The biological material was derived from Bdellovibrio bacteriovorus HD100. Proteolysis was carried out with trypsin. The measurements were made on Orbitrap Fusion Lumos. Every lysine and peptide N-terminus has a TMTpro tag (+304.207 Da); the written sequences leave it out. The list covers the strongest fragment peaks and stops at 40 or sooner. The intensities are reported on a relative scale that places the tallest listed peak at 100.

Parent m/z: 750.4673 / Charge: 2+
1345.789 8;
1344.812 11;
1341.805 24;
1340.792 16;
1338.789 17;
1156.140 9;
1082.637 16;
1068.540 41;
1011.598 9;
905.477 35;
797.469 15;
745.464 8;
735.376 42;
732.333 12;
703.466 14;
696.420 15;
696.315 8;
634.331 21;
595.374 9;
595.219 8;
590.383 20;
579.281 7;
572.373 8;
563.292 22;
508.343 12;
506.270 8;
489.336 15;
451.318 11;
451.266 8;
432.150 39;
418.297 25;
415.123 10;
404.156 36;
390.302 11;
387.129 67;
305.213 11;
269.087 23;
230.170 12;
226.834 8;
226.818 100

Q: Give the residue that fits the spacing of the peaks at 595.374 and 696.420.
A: gap=101.046; residue=threonine (T); residue mass=101.048

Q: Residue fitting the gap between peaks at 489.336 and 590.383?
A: For a gap of 101.047, the match is threonine (T), with residue mass 101.048.

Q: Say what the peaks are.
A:
- 451.318: y1 +K
- 508.343: y2 +G
- 595.374: y3 +S
- 696.420: y4 +T
- 797.469: y5 +T
- 1011.598: y7 +TI
- 1082.637: y8 +A
- 418.297: b1 +L
- 489.336: b2 +A
- 590.383: b3 +T
- 703.466: b4 +I
- 572.373: b3-18
- 390.302: a1
- 305.213: whole tag

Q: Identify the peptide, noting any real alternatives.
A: LATITTSGK (prob. 99%)

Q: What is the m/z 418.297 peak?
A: The signal at m/z 418.297 corresponds to b1, namely the first residue (L), charge 1+.